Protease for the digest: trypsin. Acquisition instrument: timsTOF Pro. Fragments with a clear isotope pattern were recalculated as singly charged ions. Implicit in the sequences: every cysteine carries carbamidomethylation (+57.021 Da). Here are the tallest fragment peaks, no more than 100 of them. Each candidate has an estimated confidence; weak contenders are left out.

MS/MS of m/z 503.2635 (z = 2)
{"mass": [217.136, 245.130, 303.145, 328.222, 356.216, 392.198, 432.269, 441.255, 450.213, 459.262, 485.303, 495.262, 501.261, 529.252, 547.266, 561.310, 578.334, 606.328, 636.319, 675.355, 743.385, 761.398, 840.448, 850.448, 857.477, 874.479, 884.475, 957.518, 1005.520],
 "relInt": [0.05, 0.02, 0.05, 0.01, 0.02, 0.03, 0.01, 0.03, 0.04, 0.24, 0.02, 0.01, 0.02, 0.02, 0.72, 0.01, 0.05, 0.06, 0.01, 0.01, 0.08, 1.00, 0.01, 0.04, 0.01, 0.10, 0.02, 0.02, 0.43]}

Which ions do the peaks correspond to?
303.145 y2, 450.213 y3, 547.266 y4, 761.398 y5, 874.479 y6, 245.130 b2, 459.262 b3, 850.448 b6, 529.252 y4-H2O, 441.255 b3-H2O, 217.136 a2, 1005.520 precursor, 328.222 internal-IK[hydroxyisobutyryl], 392.198 internal-PFF, 606.328 internal-K[hydroxyisobutyryl]PFF

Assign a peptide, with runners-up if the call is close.
1. MIK[hydroxyisobutyryl]PFFH [90%]

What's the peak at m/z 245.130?
m/z 245.130 is labelled b2, which refers to the first 2 residues (MI), charge 1+.

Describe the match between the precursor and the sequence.
Against the calculated m/z of 503.2650, the error is -2.9 ppm.